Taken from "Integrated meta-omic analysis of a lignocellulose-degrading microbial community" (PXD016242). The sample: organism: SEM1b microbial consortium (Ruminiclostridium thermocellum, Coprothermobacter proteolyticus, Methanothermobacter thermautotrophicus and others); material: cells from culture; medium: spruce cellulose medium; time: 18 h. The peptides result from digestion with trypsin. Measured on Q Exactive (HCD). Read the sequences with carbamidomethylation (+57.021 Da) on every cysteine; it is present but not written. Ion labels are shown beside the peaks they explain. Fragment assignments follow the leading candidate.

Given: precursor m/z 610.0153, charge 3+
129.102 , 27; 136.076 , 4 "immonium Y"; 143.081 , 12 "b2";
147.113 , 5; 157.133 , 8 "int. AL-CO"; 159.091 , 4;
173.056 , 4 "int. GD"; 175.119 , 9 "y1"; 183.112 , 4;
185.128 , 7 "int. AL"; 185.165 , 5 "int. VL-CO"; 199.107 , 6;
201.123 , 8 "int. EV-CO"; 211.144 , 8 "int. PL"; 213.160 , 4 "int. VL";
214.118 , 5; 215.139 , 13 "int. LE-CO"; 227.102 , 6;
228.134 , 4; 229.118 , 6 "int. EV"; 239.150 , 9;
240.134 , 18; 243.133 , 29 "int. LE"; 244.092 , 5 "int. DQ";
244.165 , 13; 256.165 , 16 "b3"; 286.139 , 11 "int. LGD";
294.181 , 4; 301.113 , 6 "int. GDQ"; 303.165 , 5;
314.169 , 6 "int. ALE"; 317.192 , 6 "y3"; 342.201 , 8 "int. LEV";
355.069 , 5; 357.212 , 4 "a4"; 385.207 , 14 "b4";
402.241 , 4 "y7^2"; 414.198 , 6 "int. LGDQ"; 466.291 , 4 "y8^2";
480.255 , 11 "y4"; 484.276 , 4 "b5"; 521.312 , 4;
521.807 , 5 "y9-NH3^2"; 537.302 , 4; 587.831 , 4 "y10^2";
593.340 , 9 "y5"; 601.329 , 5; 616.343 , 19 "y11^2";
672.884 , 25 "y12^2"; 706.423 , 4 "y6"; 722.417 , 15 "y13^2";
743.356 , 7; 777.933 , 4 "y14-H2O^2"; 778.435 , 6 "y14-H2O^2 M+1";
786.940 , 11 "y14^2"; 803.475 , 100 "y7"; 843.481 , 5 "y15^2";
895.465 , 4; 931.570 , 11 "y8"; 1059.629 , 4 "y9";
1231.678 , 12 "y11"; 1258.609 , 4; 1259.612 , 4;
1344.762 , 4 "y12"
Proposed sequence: AALEVLGDQKPLLYAAR
Reliability: 99%
Modifications: none; Formula: C83H138N22O24; Calculated monoisotopic mass: 1827.0254 Da; Cleavages seen: 14 of 16
Likely interfering peptide: AGVNPETDFATWDKFK (3+, m/z 609.30): y1 147.113, b3 228.134, y2 294.181, y4 537.302, y7 895.465, y10 1258.609